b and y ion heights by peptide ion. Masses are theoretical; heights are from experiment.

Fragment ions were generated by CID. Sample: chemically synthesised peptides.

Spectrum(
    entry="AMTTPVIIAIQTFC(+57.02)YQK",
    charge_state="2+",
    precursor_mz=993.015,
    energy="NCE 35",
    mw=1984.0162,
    peaks={
    1838.918: (12, "b16"),
    1782.946: (2, "y15"),
    1710.859: (5, "b15"),
    1681.898: (3, "y14"),
    1580.850: (66, "y13"),
    1547.796: (10, "b14"),
    1483.798: (4, "y12"),
    1387.765: (15, "b13"),
    1384.729: (32, "y11"),
    1271.645: (77, "y10"),
    1240.697: (19, "b12"),
    1158.561: (100, "y9"),
    1139.649: (20, "b11"),
    1087.524: (79, "y8"),
    1011.591: (14, "b10"),
    974.440: (80, "y7"),
    957.497: (16, "y16(2+)"),
    898.507: (19, "b9"),
    891.977: (8, "y15(2+)"),
    846.381: (61, "y6"),
    841.453: (14, "y14(2+)"),
    827.470: (15, "b8"),
    790.929: (16, "y13(2+)"),
    745.334: (45, "y5"),
    742.403: (2, "y12(2+)"),
    714.385: (12, "b7"),
    601.301: (5, "b6"),
    598.265: (63, "y4"),
    579.784: (2, "y9(2+)"),
    438.235: (14, "y3"),
    405.180: (3, "b4")
}
)

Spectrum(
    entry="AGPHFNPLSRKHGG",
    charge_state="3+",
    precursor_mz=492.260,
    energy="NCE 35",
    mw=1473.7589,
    peaks={
    965.528: (2, "y9"),
    851.485: (6, "y8"),
    754.432: (4, "y7"),
    702.368: (4, "y13(2+)"),
    673.857: (21, "y12(2+)"),
    671.860: (4, "b12(2+)"),
    641.348: (42, "y6"),
    625.331: (79, "y11(2+)"),
    624.289: (25, "b6"),
    603.331: (100, "b11(2+)"),
    556.802: (52, "y10(2+)"),
    554.316: (4, "y5"),
    539.283: (17, "b10(2+)"),
    510.246: (8, "b5"),
    483.267: (44, "y9(2+)"),
    461.233: (10, "b9(2+)"),
    426.246: (63, "y8(2+)"),
    417.716: (58, "b8(2+)"),
    398.215: (2, "y4"),
    377.720: (4, "y7(2+)"),
    363.178: (6, "b4"),
    361.174: (12, "b7(2+)"),
    321.178: (2, "y6(2+)"),
    270.120: (29, "y3")
}
)

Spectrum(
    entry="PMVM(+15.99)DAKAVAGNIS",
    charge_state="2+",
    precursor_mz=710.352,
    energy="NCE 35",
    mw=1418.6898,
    peaks={
    1201.570: (4, "b12"),
    1191.604: (6, "y12"),
    1092.535: (7, "y11"),
    1087.527: (13, "b11"),
    1030.506: (16, "b10"),
    959.469: (36, "b9"),
    945.500: (6, "y10"),
    860.400: (7, "b8"),
    830.473: (11, "y9"),
    789.363: (8, "b7"),
    759.436: (5, "y8"),
    661.826: (3, "y13(2+)"),
    661.268: (18, "b6"),
    657.831: (100, "b13(2+)"),
    631.341: (4, "y7"),
    601.289: (38, "b12(2+)"),
    596.306: (3, "y12(2+)"),
    590.231: (14, "b5"),
    560.304: (6, "y6"),
    546.771: (1, "y11(2+)"),
    544.267: (9, "b11(2+)"),
    515.757: (2, "b10(2+)"),
    480.238: (2, "b9(2+)"),
    475.204: (8, "b4"),
    461.235: (5, "y5"),
    430.704: (1, "b8(2+)"),
    415.740: (1, "y9(2+)"),
    390.198: (2, "y4"),
    333.177: (2, "y3"),
    328.169: (12, "b3"),
    229.101: (3, "b2")
}
)

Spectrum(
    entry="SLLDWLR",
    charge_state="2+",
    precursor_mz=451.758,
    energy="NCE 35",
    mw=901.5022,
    peaks={
    728.398: (3, "b6"),
    702.393: (100, "y5"),
    615.314: (2, "b5"),
    589.309: (34, "y4"),
    474.282: (9, "y3"),
    429.234: (6, "b4"),
    408.242: (2, "y6(2+)"),
    351.700: (11, "y5(2+)"),
    314.207: (11, "b3"),
    288.203: (3, "y2"),
    201.123: (36, "b2"),
    175.119: (3, "y1")
}
)

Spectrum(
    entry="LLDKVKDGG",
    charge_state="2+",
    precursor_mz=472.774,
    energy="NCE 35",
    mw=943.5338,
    peaks={
    831.457: (9, "y8"),
    812.488: (2, "b7"),
    718.373: (100, "y7"),
    697.461: (4, "b6"),
    603.346: (23, "y6"),
    569.366: (12, "b5"),
    475.251: (2, "y5"),
    435.258: (4, "b8(2+)"),
    416.232: (46, "y8(2+)"),
    406.747: (20, "b7(2+)"),
    376.183: (19, "y4"),
    359.690: (34, "y7(2+)"),
    342.202: (13, "b3"),
    302.177: (6, "y6(2+)"),
    248.088: (3, "y3"),
    227.175: (20, "b2")
}
)

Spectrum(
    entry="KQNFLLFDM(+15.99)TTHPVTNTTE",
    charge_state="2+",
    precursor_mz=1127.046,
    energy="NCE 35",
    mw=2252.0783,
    peaks={
    1735.821: (12, "y15"),
    1688.846: (22, "b14"),
    1622.737: (34, "y14"),
    1589.778: (6, "b13"),
    1509.653: (66, "y13"),
    1492.725: (88, "b12"),
    1362.584: (34, "y12"),
    1355.666: (19, "b11"),
    1254.619: (6, "b10"),
    1247.557: (59, "y11"),
    1153.571: (12, "b9"),
    1100.522: (25, "y10"),
    1062.999: (84, "y18(2+)"),
    1053.520: (100, "b18(2+)"),
    1006.536: (75, "b8"),
    1002.996: (22, "b17(2+)"),
    999.474: (16, "y9"),
    998.970: (31, "y17(2+)"),
    952.472: (38, "b16(2+)"),
    941.948: (9, "y16(2+)"),
    898.427: (34, "y8"),
    895.451: (16, "b15(2+)"),
    891.509: (38, "b7"),
    868.414: (19, "y15(2+)"),
    844.927: (25, "b14(2+)"),
    795.393: (6, "b13(2+)"),
    761.368: (97, "y7"),
    755.330: (9, "y13(2+)"),
    746.866: (6, "b12(2+)"),
    744.440: (50, "b6"),
    681.796: (6, "y12(2+)"),
    678.337: (12, "b11(2+)"),
    664.315: (9, "y6"),
    631.356: (16, "b5"),
    627.813: (6, "b10(2+)"),
    624.282: (9, "y11(2+)"),
    577.289: (3, "b9(2+)"),
    565.246: (19, "y5"),
    518.272: (6, "b4"),
    500.241: (3, "y9(2+)")
}
)

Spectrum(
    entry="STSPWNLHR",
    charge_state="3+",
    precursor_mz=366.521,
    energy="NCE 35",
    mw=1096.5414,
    peaks={
    539.305: (1, "y4"),
    505.762: (2, "y8(2+)"),
    455.238: (100, "y7(2+)"),
    425.262: (2, "y3"),
    411.722: (21, "y6(2+)"),
    312.178: (3, "y2"),
    270.156: (1, "y4(2+)"),
    189.087: (10, "b2")
}
)

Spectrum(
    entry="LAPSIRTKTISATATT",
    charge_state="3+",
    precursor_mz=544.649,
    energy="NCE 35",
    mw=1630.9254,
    peaks={
    756.941: (88, "b15(2+)"),
    724.409: (100, "y14(2+)"),
    706.417: (42, "b14(2+)"),
    670.898: (7, "b13(2+)"),
    620.375: (2, "b12(2+)"),
    484.798: (5, "b9(2+)"),
    185.128: (7, "b2")
}
)